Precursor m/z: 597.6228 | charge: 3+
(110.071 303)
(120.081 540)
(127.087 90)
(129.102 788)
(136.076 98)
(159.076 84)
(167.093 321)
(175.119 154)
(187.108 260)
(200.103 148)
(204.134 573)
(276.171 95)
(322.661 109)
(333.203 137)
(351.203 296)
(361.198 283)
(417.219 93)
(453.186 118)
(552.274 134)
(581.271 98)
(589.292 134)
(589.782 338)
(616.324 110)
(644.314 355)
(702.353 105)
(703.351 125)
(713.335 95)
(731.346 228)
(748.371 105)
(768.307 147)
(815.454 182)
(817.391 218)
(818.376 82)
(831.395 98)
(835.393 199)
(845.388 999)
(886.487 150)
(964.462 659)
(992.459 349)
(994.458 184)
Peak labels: 175.119 = y1 +R, 815.454 = y6, 886.487 = y7 +A, 768.307 = b6, 453.186 = b7²⁺ +H, 731.346 = b12-H2O²⁺, 167.093 = a1, 110.071 = immonium H, 136.076 = immonium Y
Putative IDs: {"[Carbamidomethyl]-HQADVC[Carbamidomethyl]HAYQIVHR": "less likely, 20%", "H[Carbamidomethyl]QADVC[Carbamidomethyl]HAYQIVHR": "less likely, 10%", "HQAD[Carbamidomethyl]VC[Carbamidomethyl]HAYQIVHR": "less likely, 5%"}
The site of the modification is ambiguous.
Precursor neutral mass: 1789.847 Da

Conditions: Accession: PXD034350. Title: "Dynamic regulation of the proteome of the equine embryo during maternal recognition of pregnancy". Organism(s): Equus caballus. Embryo samples concentrated on 10K Amicon filters, short SDS-PAGE, in-gel reduction, alkylation, LysC and trypsin digestion; nano-LC on a 50 cm C18 EasySpray column coupled to a Q Exactive HF-X, data-dependent acquisition, MaxQuant analysis. Experimental condition: material: embryo (conceptus). The proteins had been digested by trypsin. Fragmentation = HCD.